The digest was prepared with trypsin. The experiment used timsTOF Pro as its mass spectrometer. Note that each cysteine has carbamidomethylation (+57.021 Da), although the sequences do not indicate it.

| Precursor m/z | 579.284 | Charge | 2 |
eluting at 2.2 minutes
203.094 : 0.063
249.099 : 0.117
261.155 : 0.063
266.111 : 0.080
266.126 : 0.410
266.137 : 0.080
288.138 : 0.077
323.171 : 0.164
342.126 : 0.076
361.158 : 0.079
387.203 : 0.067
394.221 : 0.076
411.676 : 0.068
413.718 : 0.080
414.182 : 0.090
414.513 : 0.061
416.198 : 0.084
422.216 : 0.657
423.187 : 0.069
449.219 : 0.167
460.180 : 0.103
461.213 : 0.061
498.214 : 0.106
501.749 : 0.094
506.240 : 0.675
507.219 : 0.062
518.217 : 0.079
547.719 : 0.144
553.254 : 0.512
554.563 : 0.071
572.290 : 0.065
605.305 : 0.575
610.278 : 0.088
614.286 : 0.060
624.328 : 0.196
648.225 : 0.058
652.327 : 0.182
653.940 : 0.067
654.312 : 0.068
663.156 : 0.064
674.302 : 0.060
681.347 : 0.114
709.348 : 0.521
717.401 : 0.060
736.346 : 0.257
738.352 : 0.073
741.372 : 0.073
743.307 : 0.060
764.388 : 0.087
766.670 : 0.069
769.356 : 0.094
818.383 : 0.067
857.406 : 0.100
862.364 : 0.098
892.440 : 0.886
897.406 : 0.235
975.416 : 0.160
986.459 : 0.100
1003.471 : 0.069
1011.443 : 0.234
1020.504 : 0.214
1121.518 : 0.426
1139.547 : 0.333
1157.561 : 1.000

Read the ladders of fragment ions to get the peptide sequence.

Given a precursor m/z of 579.284 and a charge of 2+, the neutral mass equals 1156.553 Da.

y-ion ladder, read starting at the C-terminus, from H2O plus a proton (19.018):
y2 261.155: +242.137 = a gap that fits E + L/I, or K + N (order open)
y4 449.219: +188.064 = a gap that fits G + M, or S + T (order open)
y5 506.240: +57.021 = G
y6 605.305: +99.065 = V
y7 736.346: +131.041 = M
y? 892.440: +156.094 = a gap that fits R, or G + V (order open)
y? 1020.504: +128.064 = Q
From the last y ion to the intact peptide (MH+): 137.06 = H

Here is the b series, read from the N-terminus and starting from a proton (1.007):
b2 266.126: +265.119 = a gap that fits H + Q (order open)
b? 422.216: +156.090 = a gap that fits R, or G + V (order open)
b? 553.254: +131.038 = M
b? 652.327: +99.073 = V
b? 709.348: +57.021 = G
b? 897.406: +188.058 = a gap that fits G + M (order open)
b? 1011.443: +114.037 = N
Taking water and the last b ion from MH+ leaves 128.11 = K

From these steps alone: HQ[gap 156.090]MVG[gap 188.058]NK.

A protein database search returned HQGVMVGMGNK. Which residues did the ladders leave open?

GV weighs 156.090, for the gap of 156.090.
MG weighs 188.062, for the gap of 188.058.
Calculated mass 1156.548 Da; observed 1156.553 Da.

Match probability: 99%
Marked peaks: 1157.561 = prec; 892.440 = y9; 506.240 = y5; 422.216 = b4; 605.305 = y6; 709.348 = b7; 553.254 = b5; 266.126 = b2; 736.346 = y7; 897.406 = b9; 1011.443 = b10; 1020.504 = y10; 624.328 = a6; 652.327 = b6; 449.219 = y4; 249.099 = b2-NH3; 681.347 = a7; 416.198 = internal QGVM; 288.138 = internal GVM; 394.221 = a4; 1003.471 = y10-NH3; 818.383 = y8-NH3; 261.155 = y2